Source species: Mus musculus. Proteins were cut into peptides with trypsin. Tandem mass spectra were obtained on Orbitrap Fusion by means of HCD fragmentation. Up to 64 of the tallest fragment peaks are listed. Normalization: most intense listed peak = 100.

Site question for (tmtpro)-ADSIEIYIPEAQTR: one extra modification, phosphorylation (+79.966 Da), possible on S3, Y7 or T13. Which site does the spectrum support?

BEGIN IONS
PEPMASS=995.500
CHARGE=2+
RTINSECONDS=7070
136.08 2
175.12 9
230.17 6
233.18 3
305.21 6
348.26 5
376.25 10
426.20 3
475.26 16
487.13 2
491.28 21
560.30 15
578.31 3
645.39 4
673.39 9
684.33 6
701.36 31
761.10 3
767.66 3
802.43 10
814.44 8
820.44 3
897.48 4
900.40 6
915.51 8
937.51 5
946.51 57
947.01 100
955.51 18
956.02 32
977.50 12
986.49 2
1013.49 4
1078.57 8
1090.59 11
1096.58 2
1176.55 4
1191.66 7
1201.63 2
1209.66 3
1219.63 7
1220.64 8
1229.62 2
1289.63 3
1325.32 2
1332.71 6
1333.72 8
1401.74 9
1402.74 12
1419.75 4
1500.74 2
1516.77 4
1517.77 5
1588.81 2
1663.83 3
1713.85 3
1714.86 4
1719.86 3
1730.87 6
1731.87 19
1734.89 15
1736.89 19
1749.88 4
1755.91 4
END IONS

Checked against y8 at 977.50, y9 at 1090.59 and y10 at 1219.63: S3 fits, no fit for Y7. A modification at S3 accounts for y4 at 475.26, y8 at 977.50 and y9 at 1090.59, whereas one at T13 does not. The answer is S3, corresponding to (tmtpro)-ADS(ph)IEIYIPEAQTR.

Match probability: 99%
Fragment assignments: 947.01 parent-H3PO4²⁺ M+1 | 946.51 parent-H3PO4²⁺ | 701.36 y6 | 491.28 b2 | 475.26 y4 | 560.30 b3-H3PO4 | 1402.74 y12-H3PO4 M+1 | 977.50 y8 | 1090.59 y9 | 802.43 b5-H3PO4 | 376.25 b1 | 1401.74 y12-H3PO4 | 673.39 b4-H3PO4 | 175.12 y1 | 1220.64 y10 M+1 | 814.44 y7 | 1078.57 b7-H3PO4 | 1333.72 y11 M+1 | 915.51 b6-H3PO4 | 1219.63 y10 | 1191.66 b8-H3PO4 | 900.40 b5 | 684.33 y6-NH3 | 305.21 intact tag | 1332.71 y11 | 1517.77 y13-H3PO4 M+1 | 348.26 a1 | 1013.49 b6 | 1176.55 b7 | 1516.77 y13-H3PO4 | 1289.63 b8 | 426.20 int PEAQ | 986.49 parent-H2O²⁺ | 136.08 immonium Y | 1201.63 y10-H2O